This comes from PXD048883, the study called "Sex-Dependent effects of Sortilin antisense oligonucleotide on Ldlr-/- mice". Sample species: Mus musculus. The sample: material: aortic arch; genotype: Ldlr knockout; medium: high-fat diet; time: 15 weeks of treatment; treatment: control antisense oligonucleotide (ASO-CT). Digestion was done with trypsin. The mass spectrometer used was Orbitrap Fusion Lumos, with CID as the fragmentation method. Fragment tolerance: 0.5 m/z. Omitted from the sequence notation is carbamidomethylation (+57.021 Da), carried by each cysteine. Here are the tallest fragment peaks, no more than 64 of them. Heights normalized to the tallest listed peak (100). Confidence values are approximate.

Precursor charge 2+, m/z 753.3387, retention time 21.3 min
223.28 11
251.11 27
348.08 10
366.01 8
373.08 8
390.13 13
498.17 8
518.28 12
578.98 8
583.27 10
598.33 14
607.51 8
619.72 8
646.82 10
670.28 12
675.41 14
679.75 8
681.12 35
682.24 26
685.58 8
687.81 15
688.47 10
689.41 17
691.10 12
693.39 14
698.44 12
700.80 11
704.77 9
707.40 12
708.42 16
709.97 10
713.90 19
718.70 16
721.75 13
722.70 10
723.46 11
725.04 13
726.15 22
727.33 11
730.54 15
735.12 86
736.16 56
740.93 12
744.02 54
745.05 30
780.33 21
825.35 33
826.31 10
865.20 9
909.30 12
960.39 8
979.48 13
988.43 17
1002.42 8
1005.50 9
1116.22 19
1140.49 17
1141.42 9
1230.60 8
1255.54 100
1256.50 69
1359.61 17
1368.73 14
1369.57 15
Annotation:
- 390.13: y3
- 518.28: y4
- 681.12: y5
- 780.33: y6
- 909.30: y7
- 1140.49: y9
- 1255.54: y10
- 1368.73: y11
- 251.11: b2
- 366.01: b3
- 726.15: b6
- 825.35: b7
- 988.43: b8
- 1230.60: b10
- 1359.61: b11
- 373.08: y3-NH3
- 348.08: b3-H2O
- 223.28: a2
- 498.17: a4
- 960.39: a8
- 744.02: precursor-H2O 2+
- 727.33: b6 iso1
- 826.31: b7 iso1
- 1141.42: y9 iso1
- 1256.50: y10 iso1
First choice: HIDCAQ[Deamidated]VYQNEK, 98%
Mods: deamidation on Q6 | Chemical formula: C63H96N18O23S | Precursor error: +0.8 ppm | Explained intensity: 47% | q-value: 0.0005 | Protein: Aldo-keto reductase family 1 member B1 (Akr1b1, P45376) | Taxon: Mus musculus | Order not fixed by the main ion series: C4-A5